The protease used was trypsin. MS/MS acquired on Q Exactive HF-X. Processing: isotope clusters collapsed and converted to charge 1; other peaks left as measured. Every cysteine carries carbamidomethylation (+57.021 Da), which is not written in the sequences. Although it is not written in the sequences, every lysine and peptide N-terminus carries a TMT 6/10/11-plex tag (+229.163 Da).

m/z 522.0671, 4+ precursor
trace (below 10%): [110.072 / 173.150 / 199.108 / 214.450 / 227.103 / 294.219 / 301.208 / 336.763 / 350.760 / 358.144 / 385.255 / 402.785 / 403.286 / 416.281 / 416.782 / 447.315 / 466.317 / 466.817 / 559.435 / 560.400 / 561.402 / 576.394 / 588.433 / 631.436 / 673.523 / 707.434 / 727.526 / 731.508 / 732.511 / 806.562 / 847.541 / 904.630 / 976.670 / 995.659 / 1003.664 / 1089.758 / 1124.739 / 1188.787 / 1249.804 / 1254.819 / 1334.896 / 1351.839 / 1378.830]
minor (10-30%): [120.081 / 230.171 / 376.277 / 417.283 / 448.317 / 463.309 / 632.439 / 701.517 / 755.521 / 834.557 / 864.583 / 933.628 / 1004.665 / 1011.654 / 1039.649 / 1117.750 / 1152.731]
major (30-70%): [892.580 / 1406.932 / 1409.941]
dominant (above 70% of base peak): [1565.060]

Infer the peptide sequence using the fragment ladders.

At charge 4+, a precursor m/z of 522.0671 gives a neutral mass of 2084.239 Da.

Start at 19.018 (water plus a proton) and follow the y series from the C-terminus:
y1 376.277: +357.259 = K(+229.16)
y2 463.309: +87.032 = S
y3 576.394: +113.085 = L/I
y4 707.434: +131.040 = M
From the final y ion to the full peptide (MH+): 1377.81 = residues left unassigned

With a proton (1.007) as the starting point, the b ladder from the N-terminus reads:
b1 301.208: +300.201 = A with the terminal +229.16
b3 755.521: +454.313 = a gap (could be K(+229.16) + P, in either order)
b4 892.580: +137.059 = H
b5 1039.649: +147.069 = F
b6 1152.731: +113.082 = L/I
b8 1378.830: +226.099 = a gap (could be E + P, in either order)

So far the sequence reads A[454.313]HFL[226.099]MLSK, with masses in place of the unread parts. L = Leu or Ile.

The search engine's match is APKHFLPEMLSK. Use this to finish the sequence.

454.313 = PK[+229.1629] (calculated 454.311)
226.099 = PE (calculated 226.095)
The whole peptide comes to 2084.242 Da, against 2084.239 measured.

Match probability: 99%
Marked peaks:
y1	376.277
y2	463.309
y3	576.394
y4	707.434
b1	301.208
b3	755.521
b4	892.580
b5	1039.649
b6	1152.731
b8	1378.830
a3	727.526
a4	864.583
a5	1011.654
a6	1124.739
internal PEM	358.144
immonium H	110.072
immonium F	120.081
whole tag	230.171